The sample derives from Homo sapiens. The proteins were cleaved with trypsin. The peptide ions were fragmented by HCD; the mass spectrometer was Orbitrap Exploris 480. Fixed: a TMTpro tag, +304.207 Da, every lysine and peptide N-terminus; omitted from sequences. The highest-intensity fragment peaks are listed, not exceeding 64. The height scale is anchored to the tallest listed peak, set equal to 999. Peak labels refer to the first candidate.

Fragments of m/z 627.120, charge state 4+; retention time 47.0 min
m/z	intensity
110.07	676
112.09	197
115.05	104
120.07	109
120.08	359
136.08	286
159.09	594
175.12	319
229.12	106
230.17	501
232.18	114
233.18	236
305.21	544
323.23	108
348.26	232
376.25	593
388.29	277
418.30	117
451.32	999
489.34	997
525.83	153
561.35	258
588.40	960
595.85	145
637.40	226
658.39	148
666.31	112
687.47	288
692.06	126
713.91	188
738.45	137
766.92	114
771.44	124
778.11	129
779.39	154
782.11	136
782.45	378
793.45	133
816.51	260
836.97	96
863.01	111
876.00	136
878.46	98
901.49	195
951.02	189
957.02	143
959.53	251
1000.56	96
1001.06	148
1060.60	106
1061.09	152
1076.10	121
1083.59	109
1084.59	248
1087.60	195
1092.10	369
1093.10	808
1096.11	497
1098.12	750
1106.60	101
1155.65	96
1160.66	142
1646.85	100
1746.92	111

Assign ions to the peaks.
451.32,y1 +K
637.40,y2 +W
738.45,y3 +T
658.39,y8^2
959.53,y13^2
376.25,b1 +A
489.34,b2 +L
588.40,b3 +V
687.47,b4 +V
816.51,b5 +E
595.85,b8^2 +MSR
771.44,y10-NH3^2
836.97,y11-NH3^2
901.49,y12-NH3^2
951.02,y13-NH3^2
1000.56,y14-NH3^2
713.91,b10-NH3^2
876.00,b13-NH3^2
348.26,a1
229.12,internal VE
112.09,imm(R-NH3)
159.09,imm(W)
305.21,tag ion
1001.06,y14-NH3^2 M+1

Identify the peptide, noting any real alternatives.
ALVVEMSRPRPLNTWK
How sure: 99%

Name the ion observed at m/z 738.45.
The ion at m/z 738.45 is y3, corresponding to the last 3 residues (TWK), charge 1+.